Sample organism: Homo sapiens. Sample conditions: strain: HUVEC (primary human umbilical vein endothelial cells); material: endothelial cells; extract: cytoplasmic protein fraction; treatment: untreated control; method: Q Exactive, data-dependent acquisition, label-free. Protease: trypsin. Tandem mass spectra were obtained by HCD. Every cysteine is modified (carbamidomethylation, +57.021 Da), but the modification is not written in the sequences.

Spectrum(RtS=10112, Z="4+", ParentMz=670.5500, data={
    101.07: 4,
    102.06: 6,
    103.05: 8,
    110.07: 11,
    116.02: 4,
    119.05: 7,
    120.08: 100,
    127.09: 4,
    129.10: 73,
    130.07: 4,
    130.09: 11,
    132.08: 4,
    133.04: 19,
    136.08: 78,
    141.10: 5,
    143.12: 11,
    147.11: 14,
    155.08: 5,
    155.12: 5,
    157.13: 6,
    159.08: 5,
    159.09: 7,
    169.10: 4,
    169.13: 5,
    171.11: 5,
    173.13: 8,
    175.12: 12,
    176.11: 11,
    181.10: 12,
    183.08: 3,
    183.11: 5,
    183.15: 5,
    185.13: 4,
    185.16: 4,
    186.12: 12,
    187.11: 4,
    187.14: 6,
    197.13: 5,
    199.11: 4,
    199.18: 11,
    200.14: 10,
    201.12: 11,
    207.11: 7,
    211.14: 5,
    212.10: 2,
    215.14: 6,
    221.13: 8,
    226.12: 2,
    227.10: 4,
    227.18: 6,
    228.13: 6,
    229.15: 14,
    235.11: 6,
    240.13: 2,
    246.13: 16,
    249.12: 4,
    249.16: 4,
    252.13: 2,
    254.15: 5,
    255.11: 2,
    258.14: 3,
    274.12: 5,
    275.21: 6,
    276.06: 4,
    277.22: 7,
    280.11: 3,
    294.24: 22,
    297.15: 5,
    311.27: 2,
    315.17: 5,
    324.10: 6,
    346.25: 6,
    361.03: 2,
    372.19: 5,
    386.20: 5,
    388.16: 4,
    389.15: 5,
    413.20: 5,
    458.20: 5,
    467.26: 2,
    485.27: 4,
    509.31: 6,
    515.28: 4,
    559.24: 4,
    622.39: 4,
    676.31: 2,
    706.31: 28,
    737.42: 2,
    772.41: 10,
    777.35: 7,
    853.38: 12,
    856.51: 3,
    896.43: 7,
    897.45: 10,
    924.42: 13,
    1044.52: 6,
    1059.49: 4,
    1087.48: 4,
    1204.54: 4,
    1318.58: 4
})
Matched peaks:
m/z 120.08: immonium F
m/z 136.08: immonium Y
m/z 129.10: y1-H2O
m/z 706.31: b6
m/z 133.04: immonium C(cam)
m/z 147.11: y1
m/z 924.42: b8
m/z 853.38: b7
m/z 130.09: y1-NH3
m/z 897.45: y7
m/z 221.13: a2
m/z 275.21: y2
m/z 346.25: y3
m/z 1044.52: y8
m/z 509.31: y4
m/z 389.15: internal-CDL
m/z 458.20: internal-ARDD
m/z 1087.48: b9
m/z 249.12: b2
m/z 1059.49: a9
m/z 622.39: y5
m/z 388.16: internal-CLN
m/z 1204.54: y9
m/z 1318.58: y10
m/z 737.42: y6
ID: FTARDDFAYCLNCFCDLYAKK with an M+1 precursor
Estimated probability: 75%
Could also be: FTARDDFAYCLN(+0.98)CFCDLYAKK (15%)
Source protein: Four and a half LIM domains protein 2 (FHL2, Q14192)
Protein positions: 200-220